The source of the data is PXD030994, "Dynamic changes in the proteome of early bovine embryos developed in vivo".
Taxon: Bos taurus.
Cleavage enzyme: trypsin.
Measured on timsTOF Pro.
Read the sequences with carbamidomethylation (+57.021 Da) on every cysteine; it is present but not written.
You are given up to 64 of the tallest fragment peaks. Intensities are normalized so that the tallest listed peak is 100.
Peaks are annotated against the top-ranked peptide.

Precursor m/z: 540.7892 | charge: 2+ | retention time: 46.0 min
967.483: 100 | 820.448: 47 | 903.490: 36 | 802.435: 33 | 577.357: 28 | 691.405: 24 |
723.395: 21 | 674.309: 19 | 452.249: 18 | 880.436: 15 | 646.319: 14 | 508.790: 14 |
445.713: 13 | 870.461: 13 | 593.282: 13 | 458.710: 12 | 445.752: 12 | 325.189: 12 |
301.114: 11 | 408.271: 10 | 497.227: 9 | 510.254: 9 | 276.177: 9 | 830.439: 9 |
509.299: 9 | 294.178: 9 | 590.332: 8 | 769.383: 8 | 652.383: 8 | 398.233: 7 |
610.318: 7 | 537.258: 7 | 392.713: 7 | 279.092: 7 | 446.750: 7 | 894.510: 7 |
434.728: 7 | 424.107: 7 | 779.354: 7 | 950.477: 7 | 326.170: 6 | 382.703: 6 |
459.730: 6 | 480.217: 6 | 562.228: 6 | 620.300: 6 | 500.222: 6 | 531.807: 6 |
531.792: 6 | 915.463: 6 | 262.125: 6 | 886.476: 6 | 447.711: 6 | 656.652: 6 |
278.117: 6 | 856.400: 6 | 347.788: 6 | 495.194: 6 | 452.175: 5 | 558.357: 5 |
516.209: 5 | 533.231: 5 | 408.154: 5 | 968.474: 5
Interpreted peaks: 967.483 is y(8), 820.448 is y(7), 903.490 is y(8)-CH4SO, 802.435 is y(7)-H2O, 691.405 is y(6), 723.395 is b(7)-CH4SO, 674.309 is b(6), 646.319 is a(6), 508.790 is precursor-CH4SO++, 870.461 is b(8)-CH4SO, 301.114 is int. ENG, 497.227 is b(5)-CH4SO, 294.178 is y(2), 769.383 is b(7)-H2O, 398.233 is int. NGLL, 326.170 is b(3)-CH4SO
Proposed sequence: IM(ox)ENGLLFK
Conf.: 99%
Other candidates: -
Mods: oxidation on M2
Elemental formula: C49H81N11O14S
Monoisotopic mass: 1079.5685 Da
Mass error: -4.3 ppm
Bond coverage: 5 of 8
Observed mass: 1079.564 Da